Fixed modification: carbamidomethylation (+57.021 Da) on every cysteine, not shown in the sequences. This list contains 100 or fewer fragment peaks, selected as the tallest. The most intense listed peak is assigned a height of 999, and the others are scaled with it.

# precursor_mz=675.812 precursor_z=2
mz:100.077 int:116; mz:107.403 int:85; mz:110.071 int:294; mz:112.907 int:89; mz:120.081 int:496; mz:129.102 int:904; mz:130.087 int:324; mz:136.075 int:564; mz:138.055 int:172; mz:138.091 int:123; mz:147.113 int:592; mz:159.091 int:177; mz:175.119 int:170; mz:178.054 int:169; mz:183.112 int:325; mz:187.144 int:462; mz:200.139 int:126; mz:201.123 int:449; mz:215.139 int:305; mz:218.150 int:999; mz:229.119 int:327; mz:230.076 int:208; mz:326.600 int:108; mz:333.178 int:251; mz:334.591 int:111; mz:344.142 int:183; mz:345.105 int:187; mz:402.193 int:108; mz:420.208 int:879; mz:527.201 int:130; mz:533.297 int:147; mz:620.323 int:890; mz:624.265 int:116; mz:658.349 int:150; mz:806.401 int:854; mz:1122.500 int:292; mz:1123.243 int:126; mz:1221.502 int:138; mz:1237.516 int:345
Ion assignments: 147.113 is y1 +K; 218.150 is y2 +A; 333.178 is y3 +N(+0.98); 420.208 is y4 +S; 533.297 is y5 +I; 620.323 is y6 +S; 806.401 is y7 +W; 1122.500 is y10 +DNS; 1237.516 is y11 +D; 229.119 is b2 +LD; 344.142 is b3 +D; 129.102 is y1-H2O; 130.087 is y1-NH3; 200.139 is y2-H2O; 402.193 is y4-H2O; 527.201 is b5-H2O; 201.123 is a2; 230.076 is int DN; 345.105 is int DDN; 159.091 is imm. W
Interpretation: LDDNSWSISN(+0.98)AK
Estimated probability: 70%
Runners-up: IDDNSWSISN(+0.98)AK, probability 30%
Mass alone cannot separate the I and L versions.
Observed mass: 1349.609 Da

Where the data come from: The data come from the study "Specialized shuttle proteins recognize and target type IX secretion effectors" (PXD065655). The sample analysed here came from Flavobacterium johnsoniae. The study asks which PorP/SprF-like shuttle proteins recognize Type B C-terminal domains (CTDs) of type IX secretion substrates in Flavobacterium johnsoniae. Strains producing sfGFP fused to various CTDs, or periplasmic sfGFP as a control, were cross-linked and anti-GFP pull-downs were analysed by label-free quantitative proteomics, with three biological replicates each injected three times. Recorded for this sample: strain: CJ1827 (streptomycin-resistant derivative of ATCC 17061); material: cell lysate; medium: Casitone Yeast Extract (CYE); extract: anti-GFP co-immunoprecipitation after DSSO cross-linking. Enzymatic digestion was performed using trypsin. Instrument of acquisition: Q Exactive Plus. These are deconvoluted peaks, so an ion of higher charge, the precursor included, can appear at its 1+ m/z.